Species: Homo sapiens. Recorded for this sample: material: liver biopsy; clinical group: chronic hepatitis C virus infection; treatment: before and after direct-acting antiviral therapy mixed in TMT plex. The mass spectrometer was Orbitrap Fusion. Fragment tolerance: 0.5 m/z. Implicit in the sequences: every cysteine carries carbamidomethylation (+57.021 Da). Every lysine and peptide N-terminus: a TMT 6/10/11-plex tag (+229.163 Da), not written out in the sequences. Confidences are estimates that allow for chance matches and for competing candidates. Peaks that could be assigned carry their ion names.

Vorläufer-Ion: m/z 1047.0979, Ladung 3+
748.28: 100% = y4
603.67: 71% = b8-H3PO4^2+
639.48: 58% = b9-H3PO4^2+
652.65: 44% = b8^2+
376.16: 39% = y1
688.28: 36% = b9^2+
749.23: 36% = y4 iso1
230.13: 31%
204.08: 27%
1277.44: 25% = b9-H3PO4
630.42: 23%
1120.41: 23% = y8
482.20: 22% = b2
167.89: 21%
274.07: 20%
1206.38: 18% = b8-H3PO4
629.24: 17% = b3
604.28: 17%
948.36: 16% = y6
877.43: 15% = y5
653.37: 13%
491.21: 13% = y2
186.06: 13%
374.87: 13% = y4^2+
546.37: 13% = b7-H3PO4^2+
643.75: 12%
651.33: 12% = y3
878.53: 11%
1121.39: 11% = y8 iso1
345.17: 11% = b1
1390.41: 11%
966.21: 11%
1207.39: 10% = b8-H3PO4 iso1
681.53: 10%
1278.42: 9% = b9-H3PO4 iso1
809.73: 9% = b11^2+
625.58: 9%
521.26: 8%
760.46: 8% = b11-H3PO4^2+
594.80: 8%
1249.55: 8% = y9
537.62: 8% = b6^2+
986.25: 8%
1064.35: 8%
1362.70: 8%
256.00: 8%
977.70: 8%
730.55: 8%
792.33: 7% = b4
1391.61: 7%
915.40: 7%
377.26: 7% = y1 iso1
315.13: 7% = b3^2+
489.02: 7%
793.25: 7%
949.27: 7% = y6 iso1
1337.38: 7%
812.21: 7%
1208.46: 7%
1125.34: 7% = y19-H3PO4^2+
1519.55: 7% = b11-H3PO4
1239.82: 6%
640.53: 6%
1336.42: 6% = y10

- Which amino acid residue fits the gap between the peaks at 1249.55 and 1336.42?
  For a gap of 86.87, the match is serine (S), with residue mass 87.03.

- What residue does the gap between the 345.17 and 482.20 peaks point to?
  The interval measures 137.03 and matches histidine (H), residue mass 137.06.

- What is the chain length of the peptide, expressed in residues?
  A total of 23 residues.

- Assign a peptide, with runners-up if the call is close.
  DHFYS[Phospho]DDDAIEADSEGDAEPCDK (prob. 0.99)